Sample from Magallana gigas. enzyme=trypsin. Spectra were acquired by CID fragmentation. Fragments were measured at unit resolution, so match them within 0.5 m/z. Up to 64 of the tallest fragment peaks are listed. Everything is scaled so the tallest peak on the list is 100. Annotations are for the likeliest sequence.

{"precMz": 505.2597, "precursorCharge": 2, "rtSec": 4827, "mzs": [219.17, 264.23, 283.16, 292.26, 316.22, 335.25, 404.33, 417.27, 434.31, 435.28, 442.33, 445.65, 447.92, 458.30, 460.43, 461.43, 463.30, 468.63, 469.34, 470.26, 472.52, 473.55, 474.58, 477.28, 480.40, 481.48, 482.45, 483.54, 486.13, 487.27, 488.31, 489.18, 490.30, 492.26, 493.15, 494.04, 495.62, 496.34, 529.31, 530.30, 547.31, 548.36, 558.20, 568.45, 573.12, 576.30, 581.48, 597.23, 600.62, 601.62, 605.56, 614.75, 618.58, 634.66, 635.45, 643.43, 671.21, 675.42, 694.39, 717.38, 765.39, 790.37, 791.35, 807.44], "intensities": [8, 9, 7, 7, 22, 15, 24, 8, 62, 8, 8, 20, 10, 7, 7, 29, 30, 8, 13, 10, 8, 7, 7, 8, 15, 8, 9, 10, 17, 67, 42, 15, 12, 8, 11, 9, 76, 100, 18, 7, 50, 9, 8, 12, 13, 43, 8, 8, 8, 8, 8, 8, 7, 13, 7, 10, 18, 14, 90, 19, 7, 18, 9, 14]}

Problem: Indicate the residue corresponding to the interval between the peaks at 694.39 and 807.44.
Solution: The spacing of 113.05 matches leucine or isoleucine (L/I), whose residue mass is 113.08.

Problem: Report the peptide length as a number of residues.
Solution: It has 8 residues.

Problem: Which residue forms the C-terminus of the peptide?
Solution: Arginine, i.e. R.

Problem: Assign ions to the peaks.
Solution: y2 (335.25); y3 (434.31); y4 (547.31); y5 (694.39); y6 (807.44); y6++ (404.33); b3 (316.22); b4 (463.30); b5 (576.30); b6 (675.42); y3-NH3 (417.27); prec-H2O++ (496.34); y4 isotope (548.36)

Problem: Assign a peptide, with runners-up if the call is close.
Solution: SDIFIVC[Carbamidomethyl]R
Assignment confidence: 0.99

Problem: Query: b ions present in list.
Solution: b3, b4, b5 and b6.